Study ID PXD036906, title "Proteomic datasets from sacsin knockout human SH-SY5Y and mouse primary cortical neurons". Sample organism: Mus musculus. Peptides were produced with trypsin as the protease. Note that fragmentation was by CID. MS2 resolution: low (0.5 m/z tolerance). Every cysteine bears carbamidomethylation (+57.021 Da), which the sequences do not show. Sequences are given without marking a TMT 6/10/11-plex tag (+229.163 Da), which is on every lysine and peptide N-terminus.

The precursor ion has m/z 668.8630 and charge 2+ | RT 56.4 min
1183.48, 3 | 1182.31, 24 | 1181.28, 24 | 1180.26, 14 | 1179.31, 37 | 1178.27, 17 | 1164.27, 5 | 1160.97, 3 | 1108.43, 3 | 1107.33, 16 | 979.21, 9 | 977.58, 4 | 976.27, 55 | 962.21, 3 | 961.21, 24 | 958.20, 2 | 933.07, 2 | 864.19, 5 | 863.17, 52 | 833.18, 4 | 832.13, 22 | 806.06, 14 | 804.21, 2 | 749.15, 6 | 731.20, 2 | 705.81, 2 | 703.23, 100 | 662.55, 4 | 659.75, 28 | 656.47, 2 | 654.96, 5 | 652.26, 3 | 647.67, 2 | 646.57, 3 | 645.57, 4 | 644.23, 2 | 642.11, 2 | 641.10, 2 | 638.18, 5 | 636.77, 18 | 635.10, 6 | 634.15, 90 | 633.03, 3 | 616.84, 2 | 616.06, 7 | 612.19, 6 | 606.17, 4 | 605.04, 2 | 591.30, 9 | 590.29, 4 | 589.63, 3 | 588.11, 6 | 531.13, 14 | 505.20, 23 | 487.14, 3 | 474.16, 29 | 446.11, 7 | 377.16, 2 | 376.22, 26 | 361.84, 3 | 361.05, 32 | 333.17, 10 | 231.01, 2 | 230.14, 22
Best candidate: MLGGDEEK
Posterior probability: 99%
Modifications: only the fixed ones | Elemental formula: C51[13C]8H99N11[15N]2O19S | Calculated monoisotopic mass: 1335.7110 Da | Precursor mass error: +0.3 ppm | Explained intensity: 67% | Bonds covered: 7 of 7 | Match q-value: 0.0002 | Taxon: Mus musculus
Marked peaks: 333.17 = a1 | 361.05 = b1 | 376.22 = y1 | 377.16 = y1 isotope | 446.11 = a2 | 474.16 = b2 | 487.14 = y2-H2O | 505.20 = y2 | 531.13 = b3 | 588.11 = b4 | 616.06 = y3-H2O | 634.15 = y3 | 635.10 = y3 isotope | 659.75 = parent-H2O++ | 703.23 = b5 | 731.20 = y4-H2O | 749.15 = y4 | 806.06 = y5 | 832.13 = b6 | 833.18 = b6 isotope | 863.17 = y6 | 864.19 = y6 isotope | 961.21 = b7 | 962.21 = b7 isotope | 976.27 = y7